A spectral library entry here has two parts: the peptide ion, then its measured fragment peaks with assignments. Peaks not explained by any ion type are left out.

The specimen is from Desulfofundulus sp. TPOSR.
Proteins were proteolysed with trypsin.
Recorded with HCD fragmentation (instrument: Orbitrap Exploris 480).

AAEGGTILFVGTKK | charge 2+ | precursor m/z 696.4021
102.055 37 immonium E
115.087 63 a2
129.103 33 y1-H2O
143.082 100 b2
147.113 15 y1
201.088 14 int(AE)
272.125 17 b3
275.209 11 y2
433.279 54 y4
469.205 21 b6-H2O
487.216 12 b6
532.345 45 y5
560.843 23 y11^2
561.344 24 y11^2 13C
582.291 16 b7-H2O
616.359 33 y12-H2O^2
625.363 47 y12^2
651.882 9 y13-H2O^2
660.884 22 y13^2
661.387 23 y13^2 13C
679.417 68 y6
687.399 23 precursor-H2O^2
792.501 89 y7
1006.641 26 y9
1063.660 33 y10
1102.667 9 y11-H2O
1120.677 81 y11
1249.726 28 y12
Probability: 99%